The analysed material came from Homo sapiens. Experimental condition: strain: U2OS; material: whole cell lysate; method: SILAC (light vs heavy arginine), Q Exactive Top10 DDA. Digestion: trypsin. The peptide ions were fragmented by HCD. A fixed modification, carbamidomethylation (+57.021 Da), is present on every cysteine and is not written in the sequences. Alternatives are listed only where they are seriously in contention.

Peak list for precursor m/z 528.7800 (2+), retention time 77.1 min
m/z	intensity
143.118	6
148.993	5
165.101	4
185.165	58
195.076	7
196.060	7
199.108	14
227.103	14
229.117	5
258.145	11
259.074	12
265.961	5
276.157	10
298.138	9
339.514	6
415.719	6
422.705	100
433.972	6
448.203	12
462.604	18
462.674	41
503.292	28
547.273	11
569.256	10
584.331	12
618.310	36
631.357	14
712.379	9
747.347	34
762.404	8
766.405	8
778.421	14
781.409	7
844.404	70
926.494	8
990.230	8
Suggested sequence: LVPEAVGDQ[Deamidated]K
ID confidence: confident
Modified residues: deamidation on Q9
Error: -4.2 ppm
From protein: Cysteine--tRNA ligase, cytoplasmic (CARS1, P49589)
Position in protein: 286-295
Observed mass: 1055.545 Da
Order not shown by the fragments: L1-V2, G7-D8, Q9-K10
Peak labels: y2 +Q[Deamidated]K 276.157, y4 +GD 448.203, y5 +V 547.273, y6 +A 618.310, y7 +E 747.347, y8 +P 844.404, y8 2+ 422.705, b8 781.409, y2-H2O 258.145, a2 185.165, int(PE-CO) 199.108, int(PE) 227.103, int(PEA) 298.138, int(PEAVGD) 569.256